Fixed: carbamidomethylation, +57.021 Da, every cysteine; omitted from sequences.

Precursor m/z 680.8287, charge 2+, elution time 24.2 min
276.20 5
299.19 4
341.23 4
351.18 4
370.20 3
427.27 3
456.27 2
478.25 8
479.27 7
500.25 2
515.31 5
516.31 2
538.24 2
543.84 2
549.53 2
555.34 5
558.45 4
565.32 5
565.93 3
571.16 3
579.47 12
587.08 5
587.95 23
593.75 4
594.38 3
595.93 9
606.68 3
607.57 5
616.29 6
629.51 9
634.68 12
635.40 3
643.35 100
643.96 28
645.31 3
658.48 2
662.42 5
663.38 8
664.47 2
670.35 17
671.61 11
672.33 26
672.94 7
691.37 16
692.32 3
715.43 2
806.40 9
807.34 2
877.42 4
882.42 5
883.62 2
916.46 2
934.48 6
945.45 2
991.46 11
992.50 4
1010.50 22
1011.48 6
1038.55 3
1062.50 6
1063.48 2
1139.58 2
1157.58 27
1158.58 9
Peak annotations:
b3: 299.19
y3: 351.18
b4: 370.20
b5: 427.27
a6: 456.27
y4: 479.27
b7-NH3: 538.24
b7: 555.34
b12 2+: 579.47
y5: 594.38
y12 2+: 595.93
b13 2+: 643.35
b8: 670.35
precursor-H2O 2+: 671.61
y6: 691.37
y6 iso1: 692.32
y7: 806.40
y7 iso1: 807.34
y8: 877.42
b10: 882.42
y9-H2O: 916.46
y9: 934.48
y10: 991.46
b11: 1010.50
b11 iso1: 1011.48
y11: 1062.50
y11 iso1: 1063.48
b12-H2O: 1139.58
b12: 1157.58
b12 iso1: 1158.58
Possible sequences:
#1 VAQAGGADPDKFQG (almost certain)
Monoisotopic mass: 1359.6419 Da
Error: +0.7 ppm
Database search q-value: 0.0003
From protein: Collagen alpha-1(XVIII) chain (COL18A1, P39060)
Location: 620-633
Organism: Homo sapiens
Precursor neutral mass: 1359.643 Da
Residues the ladder does not order: V1-A2

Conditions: The origin of the sample is Homo sapiens. Conditions of this sample: method: Orbitrap Fusion Lumos, chymotrypsin digest, CID. The protein sample was treated with chymotrypsin for digestion. Fragmentation: CID. MS2 resolution: low (0.5 m/z tolerance).